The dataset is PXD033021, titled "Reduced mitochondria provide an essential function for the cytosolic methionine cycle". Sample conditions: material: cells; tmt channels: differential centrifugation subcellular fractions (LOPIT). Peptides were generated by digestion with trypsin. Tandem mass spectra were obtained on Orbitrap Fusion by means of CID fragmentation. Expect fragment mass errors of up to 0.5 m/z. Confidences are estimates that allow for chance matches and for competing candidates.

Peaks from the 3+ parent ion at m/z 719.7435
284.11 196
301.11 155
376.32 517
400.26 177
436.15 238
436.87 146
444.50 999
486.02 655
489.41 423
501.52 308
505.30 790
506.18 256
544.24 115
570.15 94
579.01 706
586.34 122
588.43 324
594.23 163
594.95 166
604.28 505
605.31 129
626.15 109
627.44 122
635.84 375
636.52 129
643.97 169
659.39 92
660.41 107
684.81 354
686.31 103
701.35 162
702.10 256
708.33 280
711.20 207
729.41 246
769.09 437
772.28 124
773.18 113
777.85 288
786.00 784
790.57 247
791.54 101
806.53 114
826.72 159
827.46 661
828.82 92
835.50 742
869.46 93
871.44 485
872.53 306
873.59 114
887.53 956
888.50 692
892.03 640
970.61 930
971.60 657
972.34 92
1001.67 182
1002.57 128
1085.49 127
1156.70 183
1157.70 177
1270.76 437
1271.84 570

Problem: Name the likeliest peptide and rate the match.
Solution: (tmt)-NISDLVVWNPWVEK(tmt)
P(correct): 99%
Alternative assignments: none close

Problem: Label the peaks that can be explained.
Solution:
- y1+, 376.32
- y5++, 444.50
- b7++, 486.02
- y6++, 501.52
- y2+, 505.30
- y2+ 13C, 506.18
- b3+, 544.24
- b8++, 579.01
- y3-H2O+, 586.34
- y7++, 594.23
- y3+, 604.28
- y3+ 13C, 605.31
- b9++, 635.84
- y8++, 643.97
- b4+, 659.39
- y4+, 790.57
- y4+ 13C, 791.54
- b6+, 871.44
- b6+ 13C, 872.53
- y5+, 887.53
- y5+ 13C, 888.50
- b7+, 970.61
- b7+ 13C, 971.60
- y6+, 1001.67
- y6+ 13C, 1002.57
- b8+, 1156.70
- b9+, 1270.76